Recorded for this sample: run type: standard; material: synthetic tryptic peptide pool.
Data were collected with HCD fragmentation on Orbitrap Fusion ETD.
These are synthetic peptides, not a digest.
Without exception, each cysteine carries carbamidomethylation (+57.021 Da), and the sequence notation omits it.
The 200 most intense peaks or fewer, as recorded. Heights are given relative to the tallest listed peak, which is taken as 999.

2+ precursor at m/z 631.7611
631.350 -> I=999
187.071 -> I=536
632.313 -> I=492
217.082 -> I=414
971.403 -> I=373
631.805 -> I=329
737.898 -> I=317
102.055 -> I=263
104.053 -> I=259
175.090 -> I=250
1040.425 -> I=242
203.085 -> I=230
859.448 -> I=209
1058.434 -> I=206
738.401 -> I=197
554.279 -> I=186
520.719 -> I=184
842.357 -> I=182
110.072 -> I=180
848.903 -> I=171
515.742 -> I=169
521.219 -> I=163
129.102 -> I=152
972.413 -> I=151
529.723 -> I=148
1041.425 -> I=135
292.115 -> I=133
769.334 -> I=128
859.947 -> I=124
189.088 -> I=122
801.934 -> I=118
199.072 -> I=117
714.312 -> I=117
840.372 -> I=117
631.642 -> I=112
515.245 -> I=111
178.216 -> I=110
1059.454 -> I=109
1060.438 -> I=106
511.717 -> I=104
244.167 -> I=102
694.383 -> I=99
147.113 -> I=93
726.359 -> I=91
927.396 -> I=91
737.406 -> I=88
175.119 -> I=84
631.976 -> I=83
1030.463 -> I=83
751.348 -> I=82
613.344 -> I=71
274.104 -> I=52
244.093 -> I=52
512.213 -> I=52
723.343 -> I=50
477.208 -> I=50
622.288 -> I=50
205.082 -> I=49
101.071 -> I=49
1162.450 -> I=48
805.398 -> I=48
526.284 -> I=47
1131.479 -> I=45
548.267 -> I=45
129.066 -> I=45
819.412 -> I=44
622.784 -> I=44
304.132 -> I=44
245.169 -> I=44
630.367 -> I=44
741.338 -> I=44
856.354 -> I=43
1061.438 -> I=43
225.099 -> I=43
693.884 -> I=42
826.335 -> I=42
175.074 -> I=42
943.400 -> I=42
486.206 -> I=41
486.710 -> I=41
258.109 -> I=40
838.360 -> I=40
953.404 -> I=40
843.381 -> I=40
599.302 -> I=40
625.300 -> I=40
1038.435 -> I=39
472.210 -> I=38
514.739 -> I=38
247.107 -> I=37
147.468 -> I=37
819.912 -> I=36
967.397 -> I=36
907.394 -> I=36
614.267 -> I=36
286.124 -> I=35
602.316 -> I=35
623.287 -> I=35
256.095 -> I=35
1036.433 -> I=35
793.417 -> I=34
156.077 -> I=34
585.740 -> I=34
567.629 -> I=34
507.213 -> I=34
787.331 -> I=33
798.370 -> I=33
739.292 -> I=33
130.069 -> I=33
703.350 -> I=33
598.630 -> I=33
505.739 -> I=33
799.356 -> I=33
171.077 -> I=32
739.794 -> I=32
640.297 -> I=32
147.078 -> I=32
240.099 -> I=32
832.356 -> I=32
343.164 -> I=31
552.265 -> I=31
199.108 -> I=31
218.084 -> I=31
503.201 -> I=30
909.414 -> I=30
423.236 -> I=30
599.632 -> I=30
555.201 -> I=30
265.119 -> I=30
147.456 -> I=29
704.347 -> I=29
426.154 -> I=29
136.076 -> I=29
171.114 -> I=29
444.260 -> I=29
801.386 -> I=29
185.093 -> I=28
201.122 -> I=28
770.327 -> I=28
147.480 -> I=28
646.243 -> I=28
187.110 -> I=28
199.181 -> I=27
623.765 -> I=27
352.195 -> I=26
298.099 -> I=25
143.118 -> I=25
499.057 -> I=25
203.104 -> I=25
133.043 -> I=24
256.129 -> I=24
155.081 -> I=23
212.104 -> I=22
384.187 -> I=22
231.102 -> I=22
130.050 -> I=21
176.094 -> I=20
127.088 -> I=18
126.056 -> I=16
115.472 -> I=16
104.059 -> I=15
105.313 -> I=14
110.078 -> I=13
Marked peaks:
* 101.071 = immonium Q
* 102.055 = immonium E
* 104.053 = immonium M
* 110.072 = immonium H
* 133.043 = immonium C(cam)
* 175.090 = a2
* 176.094 = a2 13C
* 187.071 = y2-H2O
* 189.088 = ES-CO internal
* 199.072 = ES-H2O internal
* 203.085 = b2
* 205.082 = y2
* 217.082 = ES internal
* 218.084 = ES internal 13C
* 240.099 = QE-H2O internal
* 258.109 = QE internal
* 274.104 = y3-H2O
* 286.124 = b3-H2O
* 292.115 = y3
* 298.099 = HC internal
* 304.132 = b3
* 352.195 = TLH internal
* 423.236 = ATLH internal
* 426.154 = HCQ internal
* 477.208 = b8-H2O 2+
* 486.206 = b8 2+
* 486.710 = b8 2+ 13C
* 520.719 = b9-H2O 2+
* 521.219 = b9-H2O 2+ 13C
* 526.284 = a5
* 529.723 = b9 2+
* 554.279 = b5
* 555.201 = HCQE internal
* 585.740 = b10-NH3 2+
* 714.312 = b6
* 842.357 = b7
* 943.400 = a8
* 953.404 = b8-H2O
* 971.403 = b8
* 972.413 = b8 13C
* 1040.425 = b9-H2O
* 1041.425 = b9-H2O 13C
* 1058.434 = b9
* 1059.454 = b9 13C
* 1060.438 = y9
* 1061.438 = y9 13C
* 1131.479 = y10
Ranking:
#1 MATLHCQESEG (prob. 99%)
Precursor mass error: +0.7 ppm; Explained intensity: 42%; Backbone bonds with an ion: 8 of 10; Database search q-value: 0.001; Peptide ends: one end was not made by the enzyme; Order not fixed by the main ion series: L4-H5, E10-G11